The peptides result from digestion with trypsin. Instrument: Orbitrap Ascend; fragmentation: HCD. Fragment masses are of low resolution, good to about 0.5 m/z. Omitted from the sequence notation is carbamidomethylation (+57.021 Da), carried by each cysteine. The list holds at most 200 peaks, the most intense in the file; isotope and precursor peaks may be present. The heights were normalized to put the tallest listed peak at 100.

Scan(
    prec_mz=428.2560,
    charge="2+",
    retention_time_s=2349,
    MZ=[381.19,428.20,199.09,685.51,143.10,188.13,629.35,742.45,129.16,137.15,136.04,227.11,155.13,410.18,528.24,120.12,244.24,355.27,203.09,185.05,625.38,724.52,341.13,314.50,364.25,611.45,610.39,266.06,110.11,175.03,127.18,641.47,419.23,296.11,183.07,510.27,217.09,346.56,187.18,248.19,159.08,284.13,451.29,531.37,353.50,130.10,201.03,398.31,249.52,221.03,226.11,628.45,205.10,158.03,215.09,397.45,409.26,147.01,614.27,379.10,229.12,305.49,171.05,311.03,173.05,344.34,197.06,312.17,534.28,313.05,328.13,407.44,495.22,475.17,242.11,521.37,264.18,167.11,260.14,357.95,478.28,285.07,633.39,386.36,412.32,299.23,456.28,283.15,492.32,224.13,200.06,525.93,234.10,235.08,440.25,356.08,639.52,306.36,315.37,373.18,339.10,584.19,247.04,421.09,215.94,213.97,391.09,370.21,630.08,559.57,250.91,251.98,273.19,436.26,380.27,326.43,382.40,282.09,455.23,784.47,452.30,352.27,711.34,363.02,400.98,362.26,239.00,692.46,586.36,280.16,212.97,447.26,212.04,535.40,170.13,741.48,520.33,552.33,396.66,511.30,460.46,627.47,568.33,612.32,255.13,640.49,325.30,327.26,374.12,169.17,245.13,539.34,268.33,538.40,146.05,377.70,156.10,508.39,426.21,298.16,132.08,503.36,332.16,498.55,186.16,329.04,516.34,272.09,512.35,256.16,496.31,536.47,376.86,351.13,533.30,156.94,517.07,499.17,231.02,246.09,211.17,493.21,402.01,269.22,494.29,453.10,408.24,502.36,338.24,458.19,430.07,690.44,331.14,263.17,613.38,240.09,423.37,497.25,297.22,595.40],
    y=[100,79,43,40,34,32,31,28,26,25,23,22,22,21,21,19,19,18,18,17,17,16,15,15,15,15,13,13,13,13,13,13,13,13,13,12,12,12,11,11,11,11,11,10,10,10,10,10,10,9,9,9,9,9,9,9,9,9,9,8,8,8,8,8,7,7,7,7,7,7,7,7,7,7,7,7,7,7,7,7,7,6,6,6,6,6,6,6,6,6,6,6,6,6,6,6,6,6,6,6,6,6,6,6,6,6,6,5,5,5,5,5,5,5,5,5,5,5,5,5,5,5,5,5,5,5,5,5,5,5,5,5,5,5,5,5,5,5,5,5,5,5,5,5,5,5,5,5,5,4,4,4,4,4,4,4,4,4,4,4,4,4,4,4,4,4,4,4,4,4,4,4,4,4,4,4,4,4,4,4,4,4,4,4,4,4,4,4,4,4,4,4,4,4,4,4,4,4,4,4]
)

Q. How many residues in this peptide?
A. Number of residues: 7.

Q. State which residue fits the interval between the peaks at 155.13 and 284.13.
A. Between the peaks lies a gap of 129.00, matching glutamate (E), for which the residue mass is 129.04.

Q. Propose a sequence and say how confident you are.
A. ILTFPEK[Label:13C(6)15N(2)] - 99%

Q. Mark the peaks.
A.
155.13 y1
284.13 y2
381.19 y3
528.24 y4
629.35 y5
742.45 y6
227.11 b2
137.15 y1-H2O
510.27 y4-H2O
199.09 a2
419.23 p-H2O^2+
120.12 imm F

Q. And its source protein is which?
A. DNA-directed RNA polymerase III subunit RPC1 (POLR3A, O14802), residues 389 to 395.

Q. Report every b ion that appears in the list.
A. b2.

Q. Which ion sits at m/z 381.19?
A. That's y3 at m/z 381.19, in other words the last 3 residues (PEK), charge 1+.

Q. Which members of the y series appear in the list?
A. y1, y2, y3, y4, y5 and y6.